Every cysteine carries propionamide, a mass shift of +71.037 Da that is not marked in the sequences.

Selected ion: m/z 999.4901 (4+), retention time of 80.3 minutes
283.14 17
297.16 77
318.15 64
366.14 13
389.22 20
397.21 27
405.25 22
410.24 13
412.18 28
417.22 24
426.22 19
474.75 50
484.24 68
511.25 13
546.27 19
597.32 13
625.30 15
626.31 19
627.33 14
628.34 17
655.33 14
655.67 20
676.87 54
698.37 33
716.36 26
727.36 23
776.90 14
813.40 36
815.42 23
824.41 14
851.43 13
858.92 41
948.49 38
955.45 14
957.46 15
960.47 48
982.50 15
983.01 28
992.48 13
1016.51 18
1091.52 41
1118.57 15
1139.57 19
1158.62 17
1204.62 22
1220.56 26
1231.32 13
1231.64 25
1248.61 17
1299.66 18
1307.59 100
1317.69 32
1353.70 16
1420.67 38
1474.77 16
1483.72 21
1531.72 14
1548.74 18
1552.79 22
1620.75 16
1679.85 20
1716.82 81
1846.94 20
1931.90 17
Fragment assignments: 283.14: PAN internal; 297.16: PAQ internal; 318.15: b3; 389.22: a4; 397.21: y3; 410.24: PAQI internal; 412.18: PANE internal; 417.22: b4; 484.24: y4; 511.25: PANEV internal; 597.32: y5; 626.31: PAQISE internal; 698.37: y6; 716.36: b7; 776.90: b15^2; 813.40: y7; 815.42: b8; 858.92: y15^2; 957.46: y17-18^2; 960.47: y8; 982.50: b19^2; 983.01: b19^2 13C; 1091.52: y9; 1139.57: b22^2; 1220.56: y10; 1307.59: y11; 1420.67: y12; 1531.72: y13-17; 1548.74: y13; 1552.79: b15; 1716.82: y15; 1931.90: y17
Matches:
1. VM[+15.9949]AVDALVTSHPLTTPANEVNTPAQISEMFDTISYSK with an M+1 precursor, 0.55
2. VM[+15.9949]AVDALVTSHPLTTPADEVNTPAQISEMFDTISYSK, 0.30
Different peptides fit this precursor.
Neutral mass: 3993.931 Da (M+1 peak)

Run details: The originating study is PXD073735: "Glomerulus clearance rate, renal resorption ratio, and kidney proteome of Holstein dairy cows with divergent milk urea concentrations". Sample origin: Bos taurus. The sample: strain: German Holstein; material: kidney cortex and medulla; medium: total mixed ration, 15% crude protein. Proteins were digested with trypsin. Which instrument? Q Exactive HF.